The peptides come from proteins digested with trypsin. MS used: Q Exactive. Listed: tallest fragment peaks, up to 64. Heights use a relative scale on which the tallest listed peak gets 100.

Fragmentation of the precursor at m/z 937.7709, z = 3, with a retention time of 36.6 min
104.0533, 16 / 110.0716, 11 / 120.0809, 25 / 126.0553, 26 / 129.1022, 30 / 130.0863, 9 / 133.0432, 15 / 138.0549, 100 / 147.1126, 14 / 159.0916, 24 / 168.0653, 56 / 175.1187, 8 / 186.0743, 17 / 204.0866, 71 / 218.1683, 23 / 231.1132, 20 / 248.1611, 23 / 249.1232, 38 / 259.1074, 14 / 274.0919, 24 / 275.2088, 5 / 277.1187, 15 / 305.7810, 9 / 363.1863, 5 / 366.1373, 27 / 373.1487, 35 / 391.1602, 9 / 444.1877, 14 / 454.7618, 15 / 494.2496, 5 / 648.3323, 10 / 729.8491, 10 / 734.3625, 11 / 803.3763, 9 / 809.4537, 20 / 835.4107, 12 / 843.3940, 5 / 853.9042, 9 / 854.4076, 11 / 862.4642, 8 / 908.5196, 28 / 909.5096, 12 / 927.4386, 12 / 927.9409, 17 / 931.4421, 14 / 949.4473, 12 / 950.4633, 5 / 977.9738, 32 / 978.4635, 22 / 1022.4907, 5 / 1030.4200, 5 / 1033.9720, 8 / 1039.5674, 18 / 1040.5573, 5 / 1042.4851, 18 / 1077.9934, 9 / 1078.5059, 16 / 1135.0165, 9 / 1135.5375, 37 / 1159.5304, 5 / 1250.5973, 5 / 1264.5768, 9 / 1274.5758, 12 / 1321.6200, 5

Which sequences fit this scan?
1. VAWHYDEEKIEFEWNTGTNVDTK: 99%

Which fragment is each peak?
y1+	147.11
y2+	248.16
y3+	363.19
y7+	734.36
y8+	835.41
y9+	949.45
y10+	1135.54
y11+	1264.58
y18++	1077.99
y19++	1159.53
b4+	494.25
b8+	1030.42
y1-H2O+	129.10
y1-NH3+	130.09
y9-H2O+	931.44
Imm-H	110.07
Imm-F	120.08
Imm-W	159.09

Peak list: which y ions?
y1, y2, y3, y7, y8, y9, y10, y11, y18 and y19.

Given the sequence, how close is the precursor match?
Compared with the calculated m/z (937.7681), the error amounts to +3.0 ppm.